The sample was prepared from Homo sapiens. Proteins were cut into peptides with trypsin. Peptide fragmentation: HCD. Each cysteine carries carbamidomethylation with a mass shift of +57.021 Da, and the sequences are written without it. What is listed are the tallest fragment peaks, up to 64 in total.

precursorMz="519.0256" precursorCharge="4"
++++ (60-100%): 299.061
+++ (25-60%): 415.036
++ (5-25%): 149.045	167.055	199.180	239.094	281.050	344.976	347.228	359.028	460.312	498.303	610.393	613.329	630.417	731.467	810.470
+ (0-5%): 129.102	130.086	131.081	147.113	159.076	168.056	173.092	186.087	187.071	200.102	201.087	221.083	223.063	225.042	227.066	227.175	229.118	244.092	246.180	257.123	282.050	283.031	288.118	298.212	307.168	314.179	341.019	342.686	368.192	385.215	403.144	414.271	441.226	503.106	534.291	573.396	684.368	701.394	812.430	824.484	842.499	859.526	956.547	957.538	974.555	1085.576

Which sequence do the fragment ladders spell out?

Precursor (4+) at m/z 519.0256: neutral mass 2072.073 Da.

y series, read from the C-terminus, beginning at water plus a proton (19.018):
y1 147.113: +128.095 = K
y2 246.180: +99.067 = V
y3 347.228: +101.048 = T
y4 460.312: +113.084 = L/I
y5 573.396: +113.084 = L/I
y6 630.417: +57.021 = G
y7 731.467: +101.050 = T
y8 859.526: +128.059 = Q
y9 974.555: +115.029 = D
Remaining mass between the last y ion and MH+: 1098.53 = unidentified residues

b series, read from the N-terminus, beginning at a proton (1.007):
b 314.179: +313.172 = unidentified residues
b 385.215: +71.036 = A
b 498.303: +113.088 = L/I
b 613.329: +115.026 = D
b 684.368: +71.039 = A
b 812.430: +128.062 = Q

Across the two ladders, b 812.430 to the complement of y 974.555: 287.10 = unidentified residues

Result: {313.172}ALDAQ{287.10}DQTGLLTVK, incomplete where a mass is shown. L = Leu or Ile.

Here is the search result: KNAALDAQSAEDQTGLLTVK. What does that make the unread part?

313.172: KNA, 313.175 by calculation
287.10: SAE, 287.112 by calculation
Whole peptide: calculated 2072.075 Da, measured 2072.073.

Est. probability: 99%
Assignments: 129.102 = y1-H2O, 130.086 = y1-NH3, 147.113 = y1, 246.180 = y2, 257.123 = int NAA, 288.118 = int SAE, 307.168 = b6++, 314.179 = b3, 342.686 = b7++, 347.228 = y3, 368.192 = b4-NH3, 385.215 = b4, 403.144 = int SAED, 441.226 = b9-H2O++, 460.312 = y4, 498.303 = b5, 573.396 = y5, 613.329 = b6, 630.417 = y6, 684.368 = b7, 731.467 = y7, 812.430 = b8, 842.499 = y8-NH3, 859.526 = y8, 956.547 = y9-H2O, 974.555 = y9, 1085.576 = y10-H2O